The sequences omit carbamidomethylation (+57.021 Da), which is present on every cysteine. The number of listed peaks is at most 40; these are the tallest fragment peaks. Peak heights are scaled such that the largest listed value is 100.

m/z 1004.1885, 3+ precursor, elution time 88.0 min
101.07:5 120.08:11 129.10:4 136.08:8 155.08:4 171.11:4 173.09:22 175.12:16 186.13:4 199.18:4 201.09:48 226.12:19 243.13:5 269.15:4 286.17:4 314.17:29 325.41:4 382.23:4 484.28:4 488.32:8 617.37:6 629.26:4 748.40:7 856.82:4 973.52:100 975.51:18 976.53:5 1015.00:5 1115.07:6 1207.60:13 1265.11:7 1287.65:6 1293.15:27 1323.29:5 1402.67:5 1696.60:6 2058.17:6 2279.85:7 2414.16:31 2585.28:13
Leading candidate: AELLGLGQSLIYSIQDSNIPQMEVTLR plus a sodium ion in place of a proton (+21.982 Da), site not determined - 0.40 or other - 0.60
Matched peaks: imm Q 101.07 | imm Y 136.08 | internal LG 171.11 | a2+ 173.09 | y1+ 175.12 | y3-H2O++ 186.13 | b2+ 201.09 | internal PQ 226.12 | internal EL 243.13 | a3+ 286.17 | b3+ 314.17 | b5+ 484.28 | y4+ 488.32 | y5+ 617.37 | y6+ 748.40 | y8+ 973.52 | y17++ 1015.00 | y19++ 1115.07 | y21++ 1207.60 | y11+ 1287.65 | y21+ 2414.16

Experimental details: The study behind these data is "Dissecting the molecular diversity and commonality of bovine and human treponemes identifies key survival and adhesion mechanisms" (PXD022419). Sample details: material: cell pellet. The peptides come from proteins digested with trypsin. Instrument used: Q Exactive.